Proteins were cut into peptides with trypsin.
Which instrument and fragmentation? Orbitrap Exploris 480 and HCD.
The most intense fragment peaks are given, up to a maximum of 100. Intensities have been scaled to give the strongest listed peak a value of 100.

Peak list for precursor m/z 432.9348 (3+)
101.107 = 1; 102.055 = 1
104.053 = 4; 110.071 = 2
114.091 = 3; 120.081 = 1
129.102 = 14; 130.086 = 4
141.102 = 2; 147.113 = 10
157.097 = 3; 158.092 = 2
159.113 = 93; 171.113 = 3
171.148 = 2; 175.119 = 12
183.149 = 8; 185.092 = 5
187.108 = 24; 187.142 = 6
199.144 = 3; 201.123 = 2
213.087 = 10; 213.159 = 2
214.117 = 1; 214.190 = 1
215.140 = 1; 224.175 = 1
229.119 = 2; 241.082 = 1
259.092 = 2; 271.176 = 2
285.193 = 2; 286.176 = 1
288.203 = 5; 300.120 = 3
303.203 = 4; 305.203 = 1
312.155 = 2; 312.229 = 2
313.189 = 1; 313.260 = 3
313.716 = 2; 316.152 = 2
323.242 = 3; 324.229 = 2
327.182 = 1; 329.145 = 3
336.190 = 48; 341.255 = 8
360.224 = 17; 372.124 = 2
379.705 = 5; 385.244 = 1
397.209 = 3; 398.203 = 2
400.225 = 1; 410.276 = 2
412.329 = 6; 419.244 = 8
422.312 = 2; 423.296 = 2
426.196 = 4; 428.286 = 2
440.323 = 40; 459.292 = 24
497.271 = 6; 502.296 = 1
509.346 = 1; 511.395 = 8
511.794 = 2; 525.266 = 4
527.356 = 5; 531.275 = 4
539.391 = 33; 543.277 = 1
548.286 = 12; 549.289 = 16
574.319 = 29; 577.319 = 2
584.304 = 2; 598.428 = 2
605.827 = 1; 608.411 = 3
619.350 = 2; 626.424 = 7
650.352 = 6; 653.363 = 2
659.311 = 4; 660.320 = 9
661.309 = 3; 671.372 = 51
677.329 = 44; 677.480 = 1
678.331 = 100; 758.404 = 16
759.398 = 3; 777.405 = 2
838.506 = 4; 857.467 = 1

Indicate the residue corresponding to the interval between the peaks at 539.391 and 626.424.
Subtraction gives 87.033, which matches the residue mass of serine (S) (87.032).

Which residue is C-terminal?
Lysine, K.

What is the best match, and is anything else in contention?
KLVVVSPDVGGVK [99%]

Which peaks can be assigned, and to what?
y1 147.113, y3 303.203, y4 360.224, y5 459.292, y6 574.319, y7 671.372, y7++ 336.190, y8 758.404, y8++ 379.705, y9 857.467, b3 341.255, b4 440.323, b5 539.391, b6 626.424, b6++ 313.716, b8 838.506, y1-H2O 129.102, y1-NH3 130.086, y3-H2O 285.193, y3-NH3 286.176, y7-H2O 653.363, y7-H2O++ 327.182, b2-H2O 224.175, b3-H2O 323.242, b3-NH3 324.229, b4-H2O 422.312, b4-NH3 423.296, b6-H2O 608.411, b6-NH3++ 305.203, a1 101.107, a2 214.190, a3 313.260, a4 412.329, a5 511.395, a6 598.428, internal VGG 214.117, internal SPD 300.120, internal PDV 312.155, internal LVV 312.229, internal VGGV 313.189, internal DVGG 329.145, internal VVVS 385.244, internal PDVGG 426.196, internal PDVGGV 525.266
Likely interfering peptide: SVEEMLR (2+, m/z 432.22): y1 175.119, b2 187.108, y2 288.203, b3 316.152, y3 419.244, y4 548.286, y5 677.329